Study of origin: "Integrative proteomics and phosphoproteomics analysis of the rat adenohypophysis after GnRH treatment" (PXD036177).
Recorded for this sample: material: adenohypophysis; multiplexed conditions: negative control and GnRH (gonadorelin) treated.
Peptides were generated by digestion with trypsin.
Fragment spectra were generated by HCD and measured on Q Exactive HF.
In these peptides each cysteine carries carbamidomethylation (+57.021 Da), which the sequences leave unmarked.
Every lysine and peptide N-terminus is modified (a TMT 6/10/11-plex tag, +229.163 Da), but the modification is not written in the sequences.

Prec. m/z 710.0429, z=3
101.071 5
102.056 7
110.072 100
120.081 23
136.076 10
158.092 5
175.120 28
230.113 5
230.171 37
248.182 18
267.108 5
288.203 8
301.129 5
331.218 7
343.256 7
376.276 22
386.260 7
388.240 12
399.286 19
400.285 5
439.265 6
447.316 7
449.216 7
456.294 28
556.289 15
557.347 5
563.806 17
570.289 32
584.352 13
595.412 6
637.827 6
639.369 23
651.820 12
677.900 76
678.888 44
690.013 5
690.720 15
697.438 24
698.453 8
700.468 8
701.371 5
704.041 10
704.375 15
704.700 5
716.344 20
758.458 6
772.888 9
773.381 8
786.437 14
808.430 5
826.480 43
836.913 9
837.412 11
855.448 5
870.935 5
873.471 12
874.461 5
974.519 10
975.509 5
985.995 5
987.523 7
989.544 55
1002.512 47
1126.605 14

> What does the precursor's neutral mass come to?
It is 2127.107 Da, since (m/z − 1.00728) × 3 gives that value.

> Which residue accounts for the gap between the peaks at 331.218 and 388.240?
Subtraction gives 57.022, which matches the residue mass of glycine (G) (57.021).

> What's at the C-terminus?
R, arginine.

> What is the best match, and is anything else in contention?
TGPPGFSEHYELQPLAR (confidence 0.99)

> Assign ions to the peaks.
110.072 is imm. H, 989.544 is y8, 1002.512 is b8, 826.480 is y7, 230.171 is tag ion, 570.289 is b9²⁺, 456.294 is y4, 175.120 is y1, 697.438 is y6, 639.369 is b5, 120.081 is imm. F, 716.344 is b11²⁺, 563.806 is y9²⁺, 704.375 is precursor-H2O³⁺ iso1, 1126.605 is y9, 786.437 is b6, 584.352 is y5, 651.820 is b10²⁺, 873.471 is b7, 388.240 is b2, 837.412 is b13²⁺ iso1, 136.076 is imm. Y, 974.519 is a8, 704.041 is precursor-H2O³⁺, 772.888 is b12²⁺, 836.913 is b13²⁺, 102.056 is imm. E, 331.218 is b1, 439.265 is y4-NH3, 158.092 is y1-NH3, 267.108 is internal EH, 870.935 is y15²⁺, 301.129 is internal HY, 101.071 is imm. Q

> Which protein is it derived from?
Protein dispatched homolog 2 (Disp2, D3ZBZ6), residues 1100 to 1116 (shared; other genes: 1).

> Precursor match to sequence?
By calculation the m/z is 710.0390, which means an error of +5.5 ppm.

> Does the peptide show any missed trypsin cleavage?
None present.